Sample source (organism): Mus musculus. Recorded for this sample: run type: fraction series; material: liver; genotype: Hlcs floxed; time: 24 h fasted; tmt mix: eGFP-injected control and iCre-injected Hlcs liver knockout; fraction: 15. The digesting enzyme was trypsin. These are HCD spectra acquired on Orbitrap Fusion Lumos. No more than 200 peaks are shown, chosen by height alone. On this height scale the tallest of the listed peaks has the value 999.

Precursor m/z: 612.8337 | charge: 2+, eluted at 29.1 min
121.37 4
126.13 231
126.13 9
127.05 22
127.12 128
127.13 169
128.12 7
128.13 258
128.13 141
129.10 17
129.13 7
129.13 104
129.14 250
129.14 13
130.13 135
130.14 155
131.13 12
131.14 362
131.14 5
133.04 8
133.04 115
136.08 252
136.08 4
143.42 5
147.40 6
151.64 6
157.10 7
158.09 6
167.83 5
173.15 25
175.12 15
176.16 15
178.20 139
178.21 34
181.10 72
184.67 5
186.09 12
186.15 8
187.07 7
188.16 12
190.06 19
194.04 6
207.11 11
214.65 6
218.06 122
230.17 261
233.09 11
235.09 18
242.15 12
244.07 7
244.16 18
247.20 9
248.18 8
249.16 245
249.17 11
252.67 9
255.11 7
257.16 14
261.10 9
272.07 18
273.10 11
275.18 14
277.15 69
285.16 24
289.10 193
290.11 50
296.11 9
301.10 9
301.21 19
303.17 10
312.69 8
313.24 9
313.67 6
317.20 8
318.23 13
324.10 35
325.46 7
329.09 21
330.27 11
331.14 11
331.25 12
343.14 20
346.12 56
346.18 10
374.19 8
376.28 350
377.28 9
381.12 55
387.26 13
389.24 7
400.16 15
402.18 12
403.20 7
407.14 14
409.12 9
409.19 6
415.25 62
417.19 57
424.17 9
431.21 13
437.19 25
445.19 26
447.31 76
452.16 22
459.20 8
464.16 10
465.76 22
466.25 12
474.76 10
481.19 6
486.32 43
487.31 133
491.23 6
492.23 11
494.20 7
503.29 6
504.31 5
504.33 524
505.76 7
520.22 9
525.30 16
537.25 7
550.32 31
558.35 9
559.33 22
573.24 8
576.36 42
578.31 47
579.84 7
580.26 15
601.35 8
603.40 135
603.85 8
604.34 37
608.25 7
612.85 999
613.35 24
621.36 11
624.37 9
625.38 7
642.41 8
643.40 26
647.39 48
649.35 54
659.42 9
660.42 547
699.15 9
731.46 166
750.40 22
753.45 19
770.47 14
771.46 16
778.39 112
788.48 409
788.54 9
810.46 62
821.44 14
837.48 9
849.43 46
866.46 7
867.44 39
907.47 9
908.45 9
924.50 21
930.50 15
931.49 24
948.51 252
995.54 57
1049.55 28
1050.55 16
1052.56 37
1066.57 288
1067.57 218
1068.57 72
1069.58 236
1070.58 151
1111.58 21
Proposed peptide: IYC(+57.02)GAGVQK(+229.16)
Match probability: 99%
Modified residues: carbamidomethylation on C3 and a TMT 6/10/11-plex tag on K9
Molecular formula: C51[13C]4H90N13[15N]O15S
Precursor error: -0.6 ppm
Bond coverage: 8 of 8
Protein: Protein-L-isoaspartate O-methyltransferase domain-containing protein 1 (Pcmtd1, P59913)
Location: 163-171
Protein's organism: Mus musculus
Precursor neutral mass: 1223.653 Da
Peaks accounted for: tag reporter (126.13); tag reporter (126.13); tag reporter (127.12); tag reporter (127.13); tag reporter (128.12); tag reporter (128.13); tag reporter (128.13); int(GV-CO) (129.10); tag reporter (129.13); tag reporter (129.13); tag reporter (129.14); tag reporter (129.14); tag reporter (130.13); tag reporter (130.14); tag reporter (131.13); tag reporter (131.14); tag reporter (131.14); imm(C(cam)) (133.04); imm(Y) (136.08); int(GV) (157.10); int(GAG) (186.09); int(C(+57.02)G-CO) (190.06); int(C(+57.02)G) (218.06); intact tag (230.17); a2 (249.16); b2 (277.15); int(GVQ) (285.16); int(C(+57.02)GA) (289.10); int(YC(+57.02)-CO) (296.11); int(YC(+57.02)) (324.10); int(C(+57.02)GAG) (346.12); y1 (376.28); y1 M+1 (377.28); int(YC(+57.02)G) (381.12); a3 (409.19); b3 (437.19); int(YC(+57.02)GA) (452.16); y7-NH3(2+) (466.25); y7(2+) (474.76); y2-H2O (486.32); y2-NH3 (487.31); b4 (494.20); y2 (504.33); y3 (603.40); y4-H2O (642.41); y4-NH3 (643.40); y4 (660.42); y5 (731.46); y6-NH3 (771.46); y6 (788.48); y7-NH3 (931.49); y7 (948.51); y8 (1111.58)